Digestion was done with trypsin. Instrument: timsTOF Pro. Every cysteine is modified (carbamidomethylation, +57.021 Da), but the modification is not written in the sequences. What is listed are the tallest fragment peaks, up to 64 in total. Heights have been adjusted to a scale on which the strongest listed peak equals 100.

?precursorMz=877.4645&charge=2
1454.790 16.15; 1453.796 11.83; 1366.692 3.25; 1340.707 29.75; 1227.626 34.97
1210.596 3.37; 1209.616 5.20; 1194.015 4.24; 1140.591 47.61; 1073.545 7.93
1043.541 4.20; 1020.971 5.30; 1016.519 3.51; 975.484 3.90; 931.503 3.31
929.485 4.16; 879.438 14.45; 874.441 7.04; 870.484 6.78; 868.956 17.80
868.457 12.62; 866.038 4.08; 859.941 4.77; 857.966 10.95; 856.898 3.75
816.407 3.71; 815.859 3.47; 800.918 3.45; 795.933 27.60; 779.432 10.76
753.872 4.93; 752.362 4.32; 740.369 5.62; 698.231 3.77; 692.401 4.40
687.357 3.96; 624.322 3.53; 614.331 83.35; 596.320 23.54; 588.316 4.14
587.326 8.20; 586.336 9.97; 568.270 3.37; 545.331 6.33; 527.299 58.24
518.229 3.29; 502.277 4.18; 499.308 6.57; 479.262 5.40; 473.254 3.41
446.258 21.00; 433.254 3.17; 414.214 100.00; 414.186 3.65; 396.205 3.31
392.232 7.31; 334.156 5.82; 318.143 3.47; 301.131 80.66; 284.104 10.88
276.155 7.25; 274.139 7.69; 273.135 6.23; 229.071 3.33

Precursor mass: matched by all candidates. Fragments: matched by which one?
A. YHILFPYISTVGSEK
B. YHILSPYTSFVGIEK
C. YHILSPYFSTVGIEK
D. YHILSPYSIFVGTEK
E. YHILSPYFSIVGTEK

B, i.e. YHILSPYTSFVGIEK. In terms of matched b and y ions, the counts are 8 for A, 18 for B, 15 for C, 12 for D and 12 for E.

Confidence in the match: near certain
Fragment annotation: 276.155 -> y2 | 446.258 -> y4 | 545.331 -> y5 | 692.401 -> y6 | 779.432 -> y7 | 1043.541 -> y9 | 1140.591 -> y10 | 1227.626 -> y11 | 1340.707 -> y12 | 1453.796 -> y13 | 795.933 -> y14^2+ | 301.131 -> b2 | 414.214 -> b3 | 527.299 -> b4 | 614.331 -> b5 | 874.441 -> b7 | 975.484 -> b8 | 1209.616 -> b10 | 1210.596 -> y11-17 | 396.205 -> b3-18 | 596.320 -> b5-18 | 273.135 -> a2 | 586.336 -> a5 | 868.457 -> prec-18^2+ | 868.956 -> prec-17^2+ | 1454.790 -> y13 13C